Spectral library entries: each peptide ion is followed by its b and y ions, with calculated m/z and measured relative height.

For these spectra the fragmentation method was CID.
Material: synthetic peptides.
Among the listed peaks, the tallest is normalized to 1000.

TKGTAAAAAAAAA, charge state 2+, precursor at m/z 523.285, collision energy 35
161.092 ... 40 y2
230.150 ... 30 b2
232.129 ... 30 y3
301.169 ... 40 b7^2
303.166 ... 40 y4
372.206 ... 60 b9^2
374.203 ... 50 y5
388.219 ... 20 b4
407.725 ... 190 b10^2
443.243 ... 900 b11^2
445.241 ... 90 y6
459.256 ... 40 b5
472.762 ... 10 y12^2
478.762 ... 1000 b12^2
516.278 ... 20 y7
530.293 ... 60 b6
587.315 ... 20 y8
601.330 ... 170 b7
658.352 ... 20 y9
672.367 ... 150 b8
743.405 ... 120 b9
814.442 ... 180 b10
816.421 ... 30 y11
885.479 ... 350 b11
956.516 ... 20 b12

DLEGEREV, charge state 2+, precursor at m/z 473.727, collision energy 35
229.118 ... 590 b2
247.129 ... 20 y2
350.667 ... 70 b6^2
358.161 ... 360 b3
359.672 ... 200 y6^2
403.230 ... 150 y3
415.182 ... 230 b4
416.214 ... 60 y7^2
532.273 ... 90 y4
544.225 ... 80 b5
589.294 ... 1000 y5
700.326 ... 110 b6
718.337 ... 980 y6
829.369 ... 130 b7

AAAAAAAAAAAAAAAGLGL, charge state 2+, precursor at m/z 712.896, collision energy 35
285.156 ... 40 b4
302.207 ... 60 y3
356.193 ... 130 b5
359.229 ... 250 y4
427.230 ... 90 b6
430.266 ... 360 y5
498.267 ... 130 b7
501.303 ... 290 y6
569.304 ... 490 b8
572.340 ... 520 y7
640.341 ... 1000 b9
643.377 ... 510 y8
782.416 ... 580 b11
785.452 ... 280 y10
853.453 ... 640 b12
856.489 ... 200 y11
924.490 ... 400 b13
927.526 ... 70 y12
995.527 ... 390 b14
998.563 ... 70 y13
1066.564 ... 650 b15
1123.585 ... 180 b16
1236.670 ... 390 b17
1282.711 ... 40 y17

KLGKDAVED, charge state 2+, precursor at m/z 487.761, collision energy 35
214.155 ... 60 b4^2
242.186 ... 110 b2
263.087 ... 170 y2
271.668 ... 10 b5^2
299.208 ... 20 b3
338.661 ... 30 y6^2
356.721 ... 70 b7^2
362.156 ... 100 y3
421.243 ... 870 b8^2
423.714 ... 30 y8^2
427.303 ... 100 b4
433.193 ... 110 y4
542.330 ... 130 b5
548.220 ... 10 y5
613.367 ... 80 b6
676.315 ... 20 y6
712.435 ... 780 b7
733.336 ... 770 y7
841.478 ... 80 b8
846.420 ... 1000 y8

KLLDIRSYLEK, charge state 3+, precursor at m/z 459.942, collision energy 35
147.113 ... 30 y1
276.155 ... 10 y2
454.764 ... 1000 y7^2
470.297 ... 420 b4
552.303 ... 10 y4
568.819 ... 50 y9^2
616.356 ... 70 b10^2
625.361 ... 160 y10^2

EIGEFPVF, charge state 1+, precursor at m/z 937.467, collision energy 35
265.155 ... 30 y2
362.207 ... 740 y3
429.198 ... 80 b4
509.276 ... 470 y4
576.266 ... 470 b5
638.318 ... 20 y5
673.319 ... 40 b6
695.340 ... 90 y6
772.388 ... 1000 b7

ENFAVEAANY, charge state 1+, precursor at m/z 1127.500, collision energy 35
391.161 ... 30 b3
438.198 ... 10 y4
462.198 ... 51 b4
561.267 ... 202 b5
567.241 ... 212 y5
666.309 ... 121 y6
690.309 ... 232 b6
737.346 ... 61 y7
761.346 ... 465 b7
832.384 ... 1000 b8
884.415 ... 151 y8
946.427 ... 788 b9

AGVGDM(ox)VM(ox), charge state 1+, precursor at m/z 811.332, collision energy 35
265.122 ... 50 y2
400.183 ... 50 b5
412.157 ... 170 y3
527.184 ... 70 y4
547.218 ... 260 b6
584.205 ... 260 y5
646.286 ... 1000 b7
683.274 ... 370 y6
740.295 ... 140 y7

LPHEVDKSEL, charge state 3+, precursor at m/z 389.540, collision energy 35
132.102 ... 20 y1
288.661 ... 10 b5^2
346.174 ... 30 b6^2
348.203 ... 30 b3
476.271 ... 10 y4
477.246 ... 20 b4
478.738 ... 50 y8^2
518.259 ... 220 b9^2
527.264 ... 1000 y9^2
591.298 ... 50 y5
690.367 ... 10 y6
819.436 ... 20 b7

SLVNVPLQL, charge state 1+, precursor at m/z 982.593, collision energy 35
414.235 ... 20 b4
470.297 ... 1000 y4
513.303 ... 90 b5
569.366 ... 60 y5
610.356 ... 10 b6
683.409 ... 60 y6
723.440 ... 60 b7
782.477 ... 50 y7
851.499 ... 460 b8